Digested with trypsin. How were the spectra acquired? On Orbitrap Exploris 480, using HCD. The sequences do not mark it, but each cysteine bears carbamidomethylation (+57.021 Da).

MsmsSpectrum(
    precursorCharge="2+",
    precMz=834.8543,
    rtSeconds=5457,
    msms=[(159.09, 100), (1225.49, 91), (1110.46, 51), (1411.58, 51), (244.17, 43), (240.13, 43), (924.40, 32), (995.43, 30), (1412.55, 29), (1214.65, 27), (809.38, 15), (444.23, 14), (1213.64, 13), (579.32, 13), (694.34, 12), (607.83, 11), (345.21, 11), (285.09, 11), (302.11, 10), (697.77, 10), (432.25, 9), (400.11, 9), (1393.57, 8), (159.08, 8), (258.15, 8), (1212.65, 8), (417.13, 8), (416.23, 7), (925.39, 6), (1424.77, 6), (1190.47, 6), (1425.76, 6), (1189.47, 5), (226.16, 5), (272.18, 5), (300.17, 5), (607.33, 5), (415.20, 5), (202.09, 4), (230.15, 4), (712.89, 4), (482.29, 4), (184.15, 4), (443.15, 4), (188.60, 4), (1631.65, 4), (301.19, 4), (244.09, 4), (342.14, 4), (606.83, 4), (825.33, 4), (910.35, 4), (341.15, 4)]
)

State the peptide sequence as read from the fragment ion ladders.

Given a precursor m/z of 834.8543 and a charge of 2+, the neutral mass equals 1667.694 Da.

y series, read from the C-terminus, starting from water plus a proton (19.018):
y2 244.17: +225.15 = a mass that would fit K + P
y3 345.21: +101.04 = T
y4 432.25: +87.04 = S
y5 579.32: +147.07 = F
y6 694.34: +115.02 = D
y7 809.38: +115.04 = D
y8 924.40: +115.02 = D
y9 995.43: +71.03 = A
y10 1110.46: +115.03 = D
y11 1225.49: +115.03 = D
y12 1411.58: +186.09 = W
Going from the last y ion to the whole peptide (MH+): 257.12 = a mass that would fit A + W, or E + K

b series, N-terminal end first, starting from the mass of a proton (1.007):
b(n) 258.15: +257.14 = a mass that would fit E + K, or R + T
b(n) 444.23: +186.08 = W

These singly charged ions give only part of the sequence: (257.14 Da)WDDADDDFST(225.15 Da).

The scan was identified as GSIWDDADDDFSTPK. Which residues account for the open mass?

257.14: GSI, 257.138 by calculation
225.15: PK, 225.148 by calculation
Its calculated mass is 1667.695 Da, and the precursor gives 1667.694.

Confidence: almost certain
Interpreted peaks:
159.09 → imm W
226.16 → y2-H2O
230.15 → a3
240.13 → b3-H2O
244.17 → y2
258.15 → b3
272.18 → int(IW-CO)
300.17 → int(IW)
302.11 → int(WD)
345.21 → y3
415.20 → int(IWD)
416.23 → a4
432.25 → y4
444.23 → b4
579.32 → y5
694.34 → y6
697.77 → y12-NH3++
809.38 → y7
924.40 → y8
995.43 → y9
1110.46 → y10
1225.49 → y11
1393.57 → y12-H2O
1411.58 → y12